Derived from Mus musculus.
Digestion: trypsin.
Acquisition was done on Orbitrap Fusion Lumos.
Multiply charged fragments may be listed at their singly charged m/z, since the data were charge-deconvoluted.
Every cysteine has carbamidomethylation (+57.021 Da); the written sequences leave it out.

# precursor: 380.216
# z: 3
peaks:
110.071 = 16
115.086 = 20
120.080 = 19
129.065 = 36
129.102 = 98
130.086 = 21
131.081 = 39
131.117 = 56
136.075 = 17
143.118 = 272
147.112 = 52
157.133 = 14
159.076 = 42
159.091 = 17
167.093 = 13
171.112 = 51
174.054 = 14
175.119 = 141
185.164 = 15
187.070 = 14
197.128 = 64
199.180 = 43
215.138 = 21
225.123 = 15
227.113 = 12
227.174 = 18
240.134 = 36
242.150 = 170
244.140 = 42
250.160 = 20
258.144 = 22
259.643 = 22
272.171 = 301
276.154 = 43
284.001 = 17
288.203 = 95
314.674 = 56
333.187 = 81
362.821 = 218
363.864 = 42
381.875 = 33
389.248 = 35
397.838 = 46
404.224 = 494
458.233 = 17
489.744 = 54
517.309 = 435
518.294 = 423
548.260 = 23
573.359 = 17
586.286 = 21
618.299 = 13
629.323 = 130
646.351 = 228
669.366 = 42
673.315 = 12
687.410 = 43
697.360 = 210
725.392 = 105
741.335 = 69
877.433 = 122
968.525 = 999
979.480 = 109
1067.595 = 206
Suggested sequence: AVSRPGLGEPR - very strong, 99%
Molecular formula: C48H83N17O15
Calculated monoisotopic mass: 1137.6255 Da
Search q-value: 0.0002
Neutral mass: 1137.626 Da
Order not fixed by the main ion series: G6-L7, G8-E9
Interpreted peaks:
y9: 968.525
y2: 272.171
a2: 143.118
y10: 1067.595
y1: 175.119
y7: 725.392
y6^2: 314.674
b2: 171.112
b3-H2O: 240.134
b3: 258.144
y4: 458.233